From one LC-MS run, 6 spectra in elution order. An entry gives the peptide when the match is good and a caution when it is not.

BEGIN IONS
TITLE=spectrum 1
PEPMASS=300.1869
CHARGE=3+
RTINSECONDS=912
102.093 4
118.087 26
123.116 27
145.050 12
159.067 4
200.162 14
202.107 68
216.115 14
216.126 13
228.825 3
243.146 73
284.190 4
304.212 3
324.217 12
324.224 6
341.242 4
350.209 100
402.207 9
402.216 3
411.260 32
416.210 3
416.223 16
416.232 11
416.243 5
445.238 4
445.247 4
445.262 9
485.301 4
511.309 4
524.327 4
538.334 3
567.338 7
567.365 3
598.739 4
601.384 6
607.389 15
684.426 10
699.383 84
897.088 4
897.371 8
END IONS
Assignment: no peptide assigned
Observed mass: 897.539 Da

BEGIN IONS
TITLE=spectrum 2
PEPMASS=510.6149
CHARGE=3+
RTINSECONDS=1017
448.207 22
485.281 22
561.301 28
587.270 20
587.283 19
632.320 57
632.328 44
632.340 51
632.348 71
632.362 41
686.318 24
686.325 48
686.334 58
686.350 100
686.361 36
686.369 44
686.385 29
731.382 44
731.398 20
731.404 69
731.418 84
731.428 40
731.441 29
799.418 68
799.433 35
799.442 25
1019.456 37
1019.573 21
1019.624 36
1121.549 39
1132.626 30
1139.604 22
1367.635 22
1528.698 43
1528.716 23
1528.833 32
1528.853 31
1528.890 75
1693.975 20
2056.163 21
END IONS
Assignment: AGEKSNVIVALARDS
Probability correct: 90%
Precursor error: +1.3 ppm | Backbone bonds with an ion: 5 of 14 | Source protein: Sortilin-related receptor (SORL1, Q92673) | Protein positions: 110-124 | Protein's organism: Homo sapiens | Observed mass: 1528.823 Da
Peak annotations: 561.301 (y5) | 632.340 (y6) | 731.404 (y7) | 587.283 (b6) | 686.350 (b7) | 799.433 (b8) | 485.281 (b10++)

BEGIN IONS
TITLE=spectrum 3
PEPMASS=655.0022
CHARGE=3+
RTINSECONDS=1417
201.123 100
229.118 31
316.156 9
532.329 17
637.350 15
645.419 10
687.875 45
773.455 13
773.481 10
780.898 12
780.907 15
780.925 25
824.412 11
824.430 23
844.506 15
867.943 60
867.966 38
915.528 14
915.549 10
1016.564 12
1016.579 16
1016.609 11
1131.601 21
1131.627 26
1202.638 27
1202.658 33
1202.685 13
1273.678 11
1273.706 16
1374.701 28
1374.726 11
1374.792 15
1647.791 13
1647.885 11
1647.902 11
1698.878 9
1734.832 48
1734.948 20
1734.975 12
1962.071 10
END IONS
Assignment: DLSESGLCRLEEVFRIP
Probability correct: 80%
Observed mass: 1961.985 Da
Peak annotations: 532.329 (y4) | 687.875 (y11++) | 1647.885 (y14) | 824.430 (y14++) | 229.118 (b2) | 316.156 (b3) | 1734.832 (b15) | 867.943 (b15++) | 201.123 (a2)

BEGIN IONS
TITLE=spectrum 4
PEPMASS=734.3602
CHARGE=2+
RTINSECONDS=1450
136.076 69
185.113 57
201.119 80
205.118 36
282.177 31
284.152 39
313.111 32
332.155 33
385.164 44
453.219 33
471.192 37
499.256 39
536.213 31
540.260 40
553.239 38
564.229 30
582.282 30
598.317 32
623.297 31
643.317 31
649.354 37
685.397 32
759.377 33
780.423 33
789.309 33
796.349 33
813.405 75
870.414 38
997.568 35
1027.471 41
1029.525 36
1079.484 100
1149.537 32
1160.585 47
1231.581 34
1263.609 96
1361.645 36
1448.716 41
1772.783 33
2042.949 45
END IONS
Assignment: AIPVSSLNSQYCVS
Probability correct: 70%
Observed mass: 1466.706 Da
Peak annotations: 205.118 (y2) | 471.192 (y4) | 282.177 (b3) | 1160.585 (b11) | 1263.609 (b12) | 136.076 (immonium Y)

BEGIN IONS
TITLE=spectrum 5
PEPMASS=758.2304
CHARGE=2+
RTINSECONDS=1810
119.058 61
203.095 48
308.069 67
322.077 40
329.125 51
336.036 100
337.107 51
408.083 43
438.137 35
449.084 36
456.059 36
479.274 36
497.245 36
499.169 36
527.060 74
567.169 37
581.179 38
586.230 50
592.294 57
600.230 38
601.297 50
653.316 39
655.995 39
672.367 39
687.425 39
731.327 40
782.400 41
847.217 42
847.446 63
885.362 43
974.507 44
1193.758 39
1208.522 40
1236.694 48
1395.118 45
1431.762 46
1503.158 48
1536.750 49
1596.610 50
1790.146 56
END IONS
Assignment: unassigned
Observed mass: 1514.446 Da

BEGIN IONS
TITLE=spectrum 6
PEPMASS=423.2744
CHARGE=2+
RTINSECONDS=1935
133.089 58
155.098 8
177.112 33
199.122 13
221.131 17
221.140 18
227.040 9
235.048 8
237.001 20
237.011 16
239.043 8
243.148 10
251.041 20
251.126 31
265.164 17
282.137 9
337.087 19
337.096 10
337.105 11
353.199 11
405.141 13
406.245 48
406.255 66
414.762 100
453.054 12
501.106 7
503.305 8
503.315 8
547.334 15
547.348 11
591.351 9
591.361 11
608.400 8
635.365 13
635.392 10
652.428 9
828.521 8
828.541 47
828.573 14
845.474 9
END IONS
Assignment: unassigned
Observed mass: 844.534 Da

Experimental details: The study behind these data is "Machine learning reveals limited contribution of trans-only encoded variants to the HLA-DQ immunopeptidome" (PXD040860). The sample analysed here came from Homo sapiens. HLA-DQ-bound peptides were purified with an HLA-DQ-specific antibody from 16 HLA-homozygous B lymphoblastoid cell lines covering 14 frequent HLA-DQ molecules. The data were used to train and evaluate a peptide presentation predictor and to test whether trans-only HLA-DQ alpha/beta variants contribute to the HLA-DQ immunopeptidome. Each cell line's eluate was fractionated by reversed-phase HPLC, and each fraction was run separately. The sample: run type: fraction series; strain: IHW09052; material: HLA-homozygous B lymphoblastoid cells; medium: RPMI with 15% fetal bovine serum and sodium pyruvate; extract: HLA-DQ-bound peptides (SPVL3 antibody affinity eluate); fraction: RP-HPLC fraction 21. A protease was not used on the sample before the peptides were measured. Instrument | TripleTOF 5600.